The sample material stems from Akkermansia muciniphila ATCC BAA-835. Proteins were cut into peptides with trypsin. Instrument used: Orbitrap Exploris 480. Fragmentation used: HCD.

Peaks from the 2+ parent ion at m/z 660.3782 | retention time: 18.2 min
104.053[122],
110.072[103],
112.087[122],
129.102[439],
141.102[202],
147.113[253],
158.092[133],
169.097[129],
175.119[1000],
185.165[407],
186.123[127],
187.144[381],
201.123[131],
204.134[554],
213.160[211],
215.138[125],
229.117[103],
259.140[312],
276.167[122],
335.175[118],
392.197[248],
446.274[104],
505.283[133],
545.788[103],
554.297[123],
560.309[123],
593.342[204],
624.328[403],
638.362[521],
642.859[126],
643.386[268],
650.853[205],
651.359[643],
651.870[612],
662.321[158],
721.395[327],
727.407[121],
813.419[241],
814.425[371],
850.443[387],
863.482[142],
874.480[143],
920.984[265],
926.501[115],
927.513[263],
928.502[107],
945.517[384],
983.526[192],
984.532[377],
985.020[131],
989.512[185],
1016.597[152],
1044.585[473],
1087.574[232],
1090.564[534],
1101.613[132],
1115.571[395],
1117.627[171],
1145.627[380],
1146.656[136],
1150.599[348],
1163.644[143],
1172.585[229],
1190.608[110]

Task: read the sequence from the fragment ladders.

The neutral mass is 1318.742 Da for the 2+ precursor at m/z 660.3782.

y ladder, starting at 19.018 for water plus a proton, read from the C-terminus:
y1 175.119: +156.101 = R
y2 276.167: +101.048 = T
y4 446.274: +170.107 = a mass that would fit A + V, or G + L/I
y5 593.342: +147.068 = F
y6 721.395: +128.053 = Q
y7 850.443: +129.048 = E
Step from the last y ion to MH+: 469.31 = residues not identified by this step

b series from the N-terminal end, starting value H+ (1.007):
b2 213.160: +212.153 = a mass that would fit L/I + V
b? 727.407: +514.247 = residues not identified by this step
b? 874.480: +147.073 = F
b? 945.517: +71.037 = A
b? 1044.585: +99.068 = V
b? 1145.627: +101.042 = T
Spacing between the final b ion and MH+ minus water: 156.11 = R

The complement of y 850.443 lies 257.15 from b 213.160: a mass that would fit E + K, or R + T

From these steps alone: [gap 212.153][gap 257.15]EQFAVTR.

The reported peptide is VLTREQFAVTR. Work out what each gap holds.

212.153 Da is VL, whose residues add up to 212.152.
257.15 Da is TR, whose residues add up to 257.149.
The peptide's calculated mass is 1318.736 Da.

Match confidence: 99%
Fragment matches: y1 (175.119); y9-17 (1090.564); b9 (1044.585); a2 (185.165); y7 (850.443); b8 (945.517); internal LT-28 (187.144); b10 (1145.627); y6 (721.395); y2-17 (259.140); b8-18 (927.513); b2 (213.160); y5 (593.342); y8-17 (989.512); b7 (874.480); y1-17 (158.092); internal VT (201.123); internal LT (215.138); y9(2+) (554.297); Imm-R-17 (112.087); y2 (276.167); b6 (727.407); y4 (446.274); y9-17(2+) (545.788)
Looks chimeric with: AAGNRLTEIGMGK [z=2] - y1 (147.113); y2 (204.134); y3 (335.175); y4 (392.197); y5 (505.283); b8 (813.419); b9 (926.501); b10 (983.526)